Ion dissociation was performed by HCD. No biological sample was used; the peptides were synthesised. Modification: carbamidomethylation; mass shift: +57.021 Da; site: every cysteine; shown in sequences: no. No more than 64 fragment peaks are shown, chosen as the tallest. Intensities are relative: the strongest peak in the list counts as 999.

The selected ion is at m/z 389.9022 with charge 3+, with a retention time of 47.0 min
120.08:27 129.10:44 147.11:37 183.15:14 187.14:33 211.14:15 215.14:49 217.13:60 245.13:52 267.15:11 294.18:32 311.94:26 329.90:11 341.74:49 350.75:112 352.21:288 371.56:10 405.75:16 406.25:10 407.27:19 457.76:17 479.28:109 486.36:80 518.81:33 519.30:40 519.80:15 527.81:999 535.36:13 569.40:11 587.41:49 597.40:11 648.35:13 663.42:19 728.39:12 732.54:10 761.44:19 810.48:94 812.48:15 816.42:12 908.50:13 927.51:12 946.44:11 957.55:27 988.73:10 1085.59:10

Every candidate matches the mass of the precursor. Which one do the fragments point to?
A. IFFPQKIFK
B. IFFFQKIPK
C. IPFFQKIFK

C (IPFFQKIFK).

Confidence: 0.99
Fragment annotation: 120.08 -> F immonium; 129.10 -> y1-H2O+; 147.11 -> y1+; 183.15 -> a2+; 211.14 -> b2+; 217.13 -> internal PF-CO; 245.13 -> internal PF; 294.18 -> y2+; 352.21 -> y8+++; 405.75 -> y6++; 407.27 -> y3+; 479.28 -> y7++; 527.81 -> y8++; 535.36 -> y4+; 648.35 -> internal PFFQK; 663.42 -> y5+; 761.44 -> b6+; 810.48 -> y6+; 957.55 -> y7+